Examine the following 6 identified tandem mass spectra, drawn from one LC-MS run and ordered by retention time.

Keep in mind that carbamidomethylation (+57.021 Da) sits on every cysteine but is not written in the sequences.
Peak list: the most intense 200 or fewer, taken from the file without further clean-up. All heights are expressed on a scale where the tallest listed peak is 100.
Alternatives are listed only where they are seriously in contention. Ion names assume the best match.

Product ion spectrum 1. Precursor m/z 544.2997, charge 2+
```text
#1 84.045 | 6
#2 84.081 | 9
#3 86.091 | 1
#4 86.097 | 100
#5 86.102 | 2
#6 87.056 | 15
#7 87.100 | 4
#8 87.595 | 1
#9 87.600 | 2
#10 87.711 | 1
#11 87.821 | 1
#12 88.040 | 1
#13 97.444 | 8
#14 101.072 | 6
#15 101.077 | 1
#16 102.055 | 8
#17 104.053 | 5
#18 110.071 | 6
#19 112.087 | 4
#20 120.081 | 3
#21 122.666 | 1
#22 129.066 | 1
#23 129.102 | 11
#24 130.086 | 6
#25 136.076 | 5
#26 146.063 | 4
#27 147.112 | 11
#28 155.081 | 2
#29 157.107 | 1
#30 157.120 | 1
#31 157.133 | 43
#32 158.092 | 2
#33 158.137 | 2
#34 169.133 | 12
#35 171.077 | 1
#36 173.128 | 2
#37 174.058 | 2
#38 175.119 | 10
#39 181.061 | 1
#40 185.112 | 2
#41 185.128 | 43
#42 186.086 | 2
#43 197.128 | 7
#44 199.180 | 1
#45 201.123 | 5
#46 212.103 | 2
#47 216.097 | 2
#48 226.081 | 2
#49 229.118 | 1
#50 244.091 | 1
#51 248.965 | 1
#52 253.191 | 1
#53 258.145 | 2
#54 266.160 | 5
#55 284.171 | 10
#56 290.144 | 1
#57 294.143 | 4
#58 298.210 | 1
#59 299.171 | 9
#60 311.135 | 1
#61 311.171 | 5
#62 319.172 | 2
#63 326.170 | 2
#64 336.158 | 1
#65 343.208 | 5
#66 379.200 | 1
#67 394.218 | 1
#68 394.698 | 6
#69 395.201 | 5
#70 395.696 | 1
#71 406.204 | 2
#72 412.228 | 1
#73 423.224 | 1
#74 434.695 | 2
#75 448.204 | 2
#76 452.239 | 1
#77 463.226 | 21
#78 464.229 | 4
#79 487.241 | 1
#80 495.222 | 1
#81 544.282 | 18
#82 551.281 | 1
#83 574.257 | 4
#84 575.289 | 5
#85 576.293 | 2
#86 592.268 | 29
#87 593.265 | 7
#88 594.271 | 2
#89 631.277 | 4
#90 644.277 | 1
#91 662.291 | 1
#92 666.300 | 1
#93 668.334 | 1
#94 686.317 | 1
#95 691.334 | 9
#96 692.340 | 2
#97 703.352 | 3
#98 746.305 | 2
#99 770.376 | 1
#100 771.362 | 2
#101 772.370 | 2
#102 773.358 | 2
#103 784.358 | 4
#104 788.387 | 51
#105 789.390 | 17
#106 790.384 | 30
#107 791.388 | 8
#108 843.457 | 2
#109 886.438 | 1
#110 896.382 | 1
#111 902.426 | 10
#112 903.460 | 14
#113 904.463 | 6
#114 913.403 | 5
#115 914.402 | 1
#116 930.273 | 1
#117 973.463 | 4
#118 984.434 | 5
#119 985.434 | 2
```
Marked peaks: y1 +K at 147.112; y2 +H at 284.171; y3 +Q at 412.228; y4 +Y at 575.289; y5 +Q at 703.352; y6 +S at 790.384; y6(2+) at 395.696; y7 +I at 903.460; y7(2+) at 452.239; b2 +AL at 185.128; b3 +I at 298.210; y1-H2O at 129.102; y1-NH3 at 130.086; y2-H2O at 266.160; y3-H2O at 394.218; y5-NH3 at 686.317; y6-NH3 at 773.358; y7-NH3 at 886.438; a2 at 157.133; internal IS-CO at 173.128; internal IS at 201.123; internal SQ at 216.097; immonium Q-NH3 at 84.045; immonium K-NH3 at 84.081; immonium L/I at 86.097; immonium Q at 101.072; immonium H at 110.071; immonium Y at 136.076; immonium L/I 13C at 87.100; a2 13C at 158.137; y4 13C at 576.293; y6 13C at 791.388; y7 13C at 904.463
Ranking:
1. ALISQYQHK - confident, 99%
Theoretical neutral mass: 1086.5822 Da
Mass error: +2.4 ppm
From protein: Dedicator of cytokinesis protein 3 (Dock3, Q8CIQ7)
Residues: 1520-1528
Organism: Mus musculus
Measured neutral mass: 1086.585 Da
Apparently also in the isolation window: IANPVEGSSGR, charge 2, m/z 543.78; its peaks: y1 at 175.119; b3 at 299.171; y3 at 319.172; y4 at 406.204; y5 at 463.226; y6 at 592.268; y7 at 691.334; y8 at 788.387; y9 at 902.426; y10 at 973.463

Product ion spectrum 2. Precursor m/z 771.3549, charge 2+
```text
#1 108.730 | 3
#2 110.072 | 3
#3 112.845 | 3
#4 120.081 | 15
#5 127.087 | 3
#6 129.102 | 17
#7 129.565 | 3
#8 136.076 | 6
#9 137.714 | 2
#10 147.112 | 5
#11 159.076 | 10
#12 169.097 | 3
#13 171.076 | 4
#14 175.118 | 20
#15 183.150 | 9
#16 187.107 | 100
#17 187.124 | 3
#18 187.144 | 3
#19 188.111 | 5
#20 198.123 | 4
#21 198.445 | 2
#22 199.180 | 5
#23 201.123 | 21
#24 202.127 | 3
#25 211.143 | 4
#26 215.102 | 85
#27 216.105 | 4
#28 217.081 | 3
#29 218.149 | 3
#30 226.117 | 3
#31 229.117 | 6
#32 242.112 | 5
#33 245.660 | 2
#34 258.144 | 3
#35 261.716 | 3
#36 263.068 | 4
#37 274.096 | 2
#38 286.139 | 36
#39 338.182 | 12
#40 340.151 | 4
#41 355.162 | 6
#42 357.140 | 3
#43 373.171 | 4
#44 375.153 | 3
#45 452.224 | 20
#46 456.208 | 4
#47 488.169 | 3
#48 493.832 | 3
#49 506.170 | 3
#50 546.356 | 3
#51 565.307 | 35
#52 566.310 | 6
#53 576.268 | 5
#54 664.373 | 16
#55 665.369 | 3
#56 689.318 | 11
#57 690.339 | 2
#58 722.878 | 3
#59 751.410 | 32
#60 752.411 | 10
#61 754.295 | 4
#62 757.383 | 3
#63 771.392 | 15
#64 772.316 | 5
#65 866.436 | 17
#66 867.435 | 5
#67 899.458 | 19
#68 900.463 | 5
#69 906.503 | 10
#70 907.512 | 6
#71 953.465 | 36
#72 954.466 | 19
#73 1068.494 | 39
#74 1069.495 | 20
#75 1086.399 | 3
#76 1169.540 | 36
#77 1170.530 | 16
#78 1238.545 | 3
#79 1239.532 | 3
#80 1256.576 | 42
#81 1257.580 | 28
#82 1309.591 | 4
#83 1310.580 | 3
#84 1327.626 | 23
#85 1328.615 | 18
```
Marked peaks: y1 +R at 175.118; y2 +Y at 338.182; y3 +N at 452.224; y4 +L at 565.307; y5 +V at 664.373; y6 +S at 751.410; y7 +D at 866.436; y8 +S at 953.465; y9 +D at 1068.494; y10 +T at 1169.540; y11 +S at 1256.576; b2 +DV at 215.102; b3 +A at 286.139; b4 +S at 373.171; y10-H2O(2+) at 576.268; y12-H2O at 1309.591; b4-H2O at 355.162; b5-H2O at 456.208; a2 at 187.107; a3 at 258.144; internal AS at 159.076; internal TD at 217.081; immonium Y at 136.076; a2 13C at 188.111; b2 13C at 216.105; y4 13C at 566.310; y6 13C at 752.411; y7 13C at 867.435; y8 13C at 954.466; y9 13C at 1069.495; y11 13C at 1257.580
Ranking:
1. DVASTDSDSVLNYR - confident, 99%
Theoretical neutral mass: 1540.7005 Da
Mass error: -3.4 ppm
From protein: Bridge-like lipid transfer protein family member 3B (Bltp3b, A2RSJ4)
Residues: 1000-1013
Organism: Mus musculus
Measured neutral mass: 1540.695 Da

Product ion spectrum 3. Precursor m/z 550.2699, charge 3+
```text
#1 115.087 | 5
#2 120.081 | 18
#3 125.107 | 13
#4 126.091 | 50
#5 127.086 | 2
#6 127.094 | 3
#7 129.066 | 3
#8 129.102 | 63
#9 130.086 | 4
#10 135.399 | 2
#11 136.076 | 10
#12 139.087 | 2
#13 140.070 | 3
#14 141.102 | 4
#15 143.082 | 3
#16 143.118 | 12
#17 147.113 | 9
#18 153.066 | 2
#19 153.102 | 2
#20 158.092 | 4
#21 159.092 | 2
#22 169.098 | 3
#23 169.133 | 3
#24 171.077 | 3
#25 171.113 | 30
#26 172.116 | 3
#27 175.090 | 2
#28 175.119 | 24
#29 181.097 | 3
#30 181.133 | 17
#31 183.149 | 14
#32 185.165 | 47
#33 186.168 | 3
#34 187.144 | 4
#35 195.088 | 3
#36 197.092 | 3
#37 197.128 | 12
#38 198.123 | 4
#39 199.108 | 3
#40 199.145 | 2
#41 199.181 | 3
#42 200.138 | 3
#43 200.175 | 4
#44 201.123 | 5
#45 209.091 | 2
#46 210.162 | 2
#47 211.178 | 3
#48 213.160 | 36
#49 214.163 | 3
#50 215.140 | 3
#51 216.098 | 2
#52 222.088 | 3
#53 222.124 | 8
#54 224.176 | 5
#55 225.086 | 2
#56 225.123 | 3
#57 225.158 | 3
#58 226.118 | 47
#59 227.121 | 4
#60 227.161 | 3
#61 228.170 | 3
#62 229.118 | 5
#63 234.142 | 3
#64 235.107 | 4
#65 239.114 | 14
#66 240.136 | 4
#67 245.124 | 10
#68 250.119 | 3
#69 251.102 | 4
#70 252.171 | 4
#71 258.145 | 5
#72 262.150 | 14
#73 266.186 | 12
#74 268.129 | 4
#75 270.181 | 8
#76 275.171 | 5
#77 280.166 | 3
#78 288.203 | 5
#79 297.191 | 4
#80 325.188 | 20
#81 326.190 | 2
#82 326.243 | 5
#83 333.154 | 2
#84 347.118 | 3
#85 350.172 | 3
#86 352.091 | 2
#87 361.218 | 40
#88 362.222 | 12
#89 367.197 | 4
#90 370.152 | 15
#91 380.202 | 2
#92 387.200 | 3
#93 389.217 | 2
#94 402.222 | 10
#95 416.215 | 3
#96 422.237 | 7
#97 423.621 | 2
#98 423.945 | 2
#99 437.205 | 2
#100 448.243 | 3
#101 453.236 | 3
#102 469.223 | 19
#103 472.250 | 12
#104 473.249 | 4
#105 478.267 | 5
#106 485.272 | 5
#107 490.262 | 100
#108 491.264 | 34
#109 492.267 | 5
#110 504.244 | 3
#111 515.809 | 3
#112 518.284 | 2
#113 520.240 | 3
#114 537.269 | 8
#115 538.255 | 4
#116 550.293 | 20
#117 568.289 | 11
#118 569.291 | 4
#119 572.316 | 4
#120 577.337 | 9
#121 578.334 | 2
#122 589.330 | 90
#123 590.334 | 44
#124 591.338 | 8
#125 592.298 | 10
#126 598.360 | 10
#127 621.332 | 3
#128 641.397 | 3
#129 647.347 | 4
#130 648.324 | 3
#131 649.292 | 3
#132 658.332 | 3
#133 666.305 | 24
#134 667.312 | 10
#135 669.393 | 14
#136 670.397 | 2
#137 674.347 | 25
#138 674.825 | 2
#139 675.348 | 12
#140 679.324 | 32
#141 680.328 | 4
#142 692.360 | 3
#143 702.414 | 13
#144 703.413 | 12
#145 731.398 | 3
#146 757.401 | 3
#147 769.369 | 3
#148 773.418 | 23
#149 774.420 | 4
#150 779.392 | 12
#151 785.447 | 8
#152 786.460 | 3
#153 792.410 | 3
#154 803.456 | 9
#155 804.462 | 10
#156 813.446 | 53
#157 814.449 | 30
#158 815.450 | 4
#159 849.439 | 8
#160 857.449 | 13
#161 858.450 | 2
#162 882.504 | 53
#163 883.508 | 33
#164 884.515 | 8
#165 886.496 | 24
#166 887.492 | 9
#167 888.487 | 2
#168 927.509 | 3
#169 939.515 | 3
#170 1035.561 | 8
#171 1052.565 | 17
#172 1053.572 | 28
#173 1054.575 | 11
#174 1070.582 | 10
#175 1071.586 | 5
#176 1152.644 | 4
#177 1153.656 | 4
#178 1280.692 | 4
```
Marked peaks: y1 +K at 147.113; y2 +Q at 275.171; y3 +F at 422.237; y4 +D at 537.269; y5 +E at 666.305; y6 +L at 779.392; b2 +TH at 239.114; b3 +M at 370.152; b4 +V at 469.223; b5 +V at 568.289; b7 +SN at 769.369; y1-H2O at 129.102; y1-NH3 at 130.086; y2-NH3 at 258.145; y4-NH3 at 520.240; immonium F at 120.081; b5 13C at 569.291; y5 13C at 667.312
Ranking:
1. THMVVSNTLEDFQK - probable, 90%
Theoretical neutral mass: 1647.7927 Da
Mass error: -2.9 ppm
From protein: Bifunctional glutamate/proline--tRNA ligase (Eprs1, Q8CGC7)
Residues: 1422-1435
Organism: Mus musculus
Measured neutral mass: 1647.788 Da

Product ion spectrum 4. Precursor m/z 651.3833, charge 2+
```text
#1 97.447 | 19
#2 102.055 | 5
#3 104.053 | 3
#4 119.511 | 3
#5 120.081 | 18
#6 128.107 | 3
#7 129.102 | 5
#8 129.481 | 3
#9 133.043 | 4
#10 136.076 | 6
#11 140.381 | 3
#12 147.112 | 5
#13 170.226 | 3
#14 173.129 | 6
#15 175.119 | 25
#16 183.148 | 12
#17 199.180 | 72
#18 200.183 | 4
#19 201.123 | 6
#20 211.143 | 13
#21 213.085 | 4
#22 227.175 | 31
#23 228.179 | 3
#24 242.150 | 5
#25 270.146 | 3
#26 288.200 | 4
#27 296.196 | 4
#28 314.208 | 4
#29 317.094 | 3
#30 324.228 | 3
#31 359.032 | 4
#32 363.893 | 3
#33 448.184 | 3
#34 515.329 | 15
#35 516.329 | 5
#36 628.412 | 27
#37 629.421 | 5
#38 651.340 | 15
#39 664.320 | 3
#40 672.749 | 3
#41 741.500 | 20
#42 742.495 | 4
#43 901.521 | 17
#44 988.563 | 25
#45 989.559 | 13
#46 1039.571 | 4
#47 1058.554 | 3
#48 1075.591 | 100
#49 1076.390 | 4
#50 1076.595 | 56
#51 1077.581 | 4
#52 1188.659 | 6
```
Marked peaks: y1 +R at 175.119; y2 +I at 288.200; y4 +NL at 515.329; y5 +L at 628.412; y6 +L at 741.500; y7 +C at 901.521; y8 +S at 988.563; y9 +S at 1075.591; y10 +L at 1188.659; b2 +IL at 227.175; b3 +S at 314.208; y9-NH3 at 1058.554; b3-H2O at 296.196; a2 at 199.180; internal LS-CO at 173.129; internal LS at 201.123; internal LSSC at 448.184; immonium C(cam) at 133.043; a2 13C at 200.183; b2 13C at 228.179; y4 13C at 516.329; y5 13C at 629.421; y8 13C at 989.559; y9 13C at 1076.595
Ranking:
1. ILSSCLLNLIR - confident, 99%
Theoretical neutral mass: 1300.7537 Da
Mass error: -1.3 ppm
From protein: Exocyst complex component 6 (Exoc6, Q8R313)
Residues: 526-536
Organism: Mus musculus
Measured neutral mass: 1300.752 Da

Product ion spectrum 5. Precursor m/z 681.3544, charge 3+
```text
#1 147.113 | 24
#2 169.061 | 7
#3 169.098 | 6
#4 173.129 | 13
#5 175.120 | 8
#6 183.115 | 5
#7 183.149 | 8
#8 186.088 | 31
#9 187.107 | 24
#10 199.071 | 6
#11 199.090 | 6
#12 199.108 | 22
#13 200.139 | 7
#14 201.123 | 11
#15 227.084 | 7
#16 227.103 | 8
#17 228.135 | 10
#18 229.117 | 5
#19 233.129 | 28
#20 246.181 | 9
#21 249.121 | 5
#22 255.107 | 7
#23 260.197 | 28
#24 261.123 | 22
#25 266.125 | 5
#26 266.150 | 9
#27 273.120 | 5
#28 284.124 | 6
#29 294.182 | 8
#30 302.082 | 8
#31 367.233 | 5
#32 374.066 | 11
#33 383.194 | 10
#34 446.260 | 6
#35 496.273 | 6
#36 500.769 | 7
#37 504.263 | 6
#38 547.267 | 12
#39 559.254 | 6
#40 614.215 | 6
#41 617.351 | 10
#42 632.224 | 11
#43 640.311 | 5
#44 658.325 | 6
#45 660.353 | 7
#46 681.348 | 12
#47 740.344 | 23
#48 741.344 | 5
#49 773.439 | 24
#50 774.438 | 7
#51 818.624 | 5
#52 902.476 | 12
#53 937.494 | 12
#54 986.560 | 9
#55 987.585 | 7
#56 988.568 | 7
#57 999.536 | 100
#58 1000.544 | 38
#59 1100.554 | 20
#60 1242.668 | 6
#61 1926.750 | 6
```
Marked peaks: y1 +K at 147.113; y2 +I at 260.197; y4 +ED at 504.263; y5 +L at 617.351; y7 +GV at 773.439; y8 +E at 902.476; y9 +P at 999.536; y12 +GSV at 1242.668; b2 +GQ at 186.088; b3 +S at 273.120; b2-NH3 at 169.061; b3-H2O at 255.107; internal PEG at 284.124; internal VPEG at 383.194; internal PEGVL at 496.273; internal PSVMGS at 559.254; y7 13C at 774.438; y9 13C at 1000.544
Ranking:
1. GQSLPSVMGSVPEGVLEDIK - confident, 99%
Theoretical neutral mass: 2041.0402 Da
Mass error: +0.6 ppm
From protein: Actin-related protein 10 (Actr10, Q9QZB7)
Residues: 192-211
Organism: Mus musculus
Measured neutral mass: 2041.041 Da

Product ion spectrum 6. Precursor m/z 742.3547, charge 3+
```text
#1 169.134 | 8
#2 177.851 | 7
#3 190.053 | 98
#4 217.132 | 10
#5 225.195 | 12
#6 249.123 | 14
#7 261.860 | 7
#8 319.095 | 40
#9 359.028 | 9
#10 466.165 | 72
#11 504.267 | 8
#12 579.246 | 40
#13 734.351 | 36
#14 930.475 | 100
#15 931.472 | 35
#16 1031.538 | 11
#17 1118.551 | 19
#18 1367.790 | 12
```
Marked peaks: y6 at 734.351; y8 +PV at 930.475; y10 +ST at 1118.551; b1 +(ac)-M(ox) at 190.053; b2 +E at 319.095; b3 +F at 466.165; b4 +L at 579.246; y8 13C at 931.472
Ranking:
1. (ac)-M(ox)EFLLGNPFSTPVGQCLEK - probable, 90%
Theoretical neutral mass: 2224.0544 Da
Mass error: -5.5 ppm
From protein: TOM1-like protein 2 (Tom1l2, Q5SRX1)
Residues: 1-19
Organism: Mus musculus
Measured neutral mass: 2224.042 Da

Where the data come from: Taxon: Mus musculus. Sample conditions: material: whole brain lysate immunoprecipitate; treatment: anti-Gαo IP, GDP; dose: 100 µM nucleotide; extract: gel plug in-gel tryptic digest. The peptides result from digestion with trypsin. The measurements used Q Exactive Plus as the mass spectrometer and HCD for fragmentation.